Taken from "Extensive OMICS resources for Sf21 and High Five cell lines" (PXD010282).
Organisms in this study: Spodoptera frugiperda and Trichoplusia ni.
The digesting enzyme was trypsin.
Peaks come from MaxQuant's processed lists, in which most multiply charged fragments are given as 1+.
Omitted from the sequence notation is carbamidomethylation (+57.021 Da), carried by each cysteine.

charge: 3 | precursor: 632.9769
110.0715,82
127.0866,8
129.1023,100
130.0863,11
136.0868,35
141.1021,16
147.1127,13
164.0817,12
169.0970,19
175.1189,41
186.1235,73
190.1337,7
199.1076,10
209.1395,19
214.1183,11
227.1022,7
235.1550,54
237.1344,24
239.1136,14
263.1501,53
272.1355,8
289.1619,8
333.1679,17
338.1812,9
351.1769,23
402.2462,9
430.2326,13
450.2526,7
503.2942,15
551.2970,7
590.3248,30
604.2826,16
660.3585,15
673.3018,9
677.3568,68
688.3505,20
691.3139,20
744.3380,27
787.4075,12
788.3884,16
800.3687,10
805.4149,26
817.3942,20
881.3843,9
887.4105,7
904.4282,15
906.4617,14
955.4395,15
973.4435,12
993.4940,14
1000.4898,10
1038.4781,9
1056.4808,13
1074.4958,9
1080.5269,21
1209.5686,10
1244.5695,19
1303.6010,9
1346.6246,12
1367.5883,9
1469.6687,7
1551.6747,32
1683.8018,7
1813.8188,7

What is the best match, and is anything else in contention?
NVHVTHESSTQSSTLNR 0.99

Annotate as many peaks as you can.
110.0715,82 [immonium H]
127.0866,8 [none]
129.1023,100 [none]
130.0863,11 [none]
136.0868,35 [none]
141.1021,16 [none]
147.1127,13 [none]
164.0817,12 [none]
169.0970,19 [none]
175.1189,41 [y1]
186.1235,73 [a2]
190.1337,7 [none]
199.1076,10 [none]
209.1395,19 [VH-CO internal]
214.1183,11 [b2]
227.1022,7 [none]
235.1550,54 [none]
237.1344,24 [VH internal]
239.1136,14 [TH internal]
263.1501,53 [none]
272.1355,8 [y2-NH3]
289.1619,8 [y2]
333.1679,17 [b3-H2O]
338.1812,9 [HVT internal]
351.1769,23 [b3]
402.2462,9 [y3]
430.2326,13 [none]
450.2526,7 [none]
503.2942,15 [y4]
551.2970,7 [b5]
590.3248,30 [y5]
604.2826,16 [none]
660.3585,15 [a6]
673.3018,9 [none]
677.3568,68 [y6]
688.3505,20 [b6]
691.3139,20 [none]
744.3380,27 [none]
787.4075,12 [y7-H2O]
788.3884,16 [y7-NH3]
800.3687,10 [b7-NH3]
805.4149,26 [y7]
817.3942,20 [b7]
881.3843,9 [none]
887.4105,7 [none]
904.4282,15 [b8]
906.4617,14 [y8]
955.4395,15 [none]
973.4435,12 [b9-H2O]
993.4940,14 [y9]
1000.4898,10 [none]
1038.4781,9 [none]
1056.4808,13 [none]
1074.4958,9 [b10-H2O]
1080.5269,21 [y10]
1209.5686,10 [y11]
1244.5695,19 [none]
1303.6010,9 [none]
1346.6246,12 [y12]
1367.5883,9 [none]
1469.6687,7 [none]
1551.6747,32 [none]
1683.8018,7 [y15]
1813.8188,7 [none]

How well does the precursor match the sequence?
The theoretical m/z is 632.9768, which gives an error of +0.2 ppm.

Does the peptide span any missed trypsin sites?
Missed sites: 0.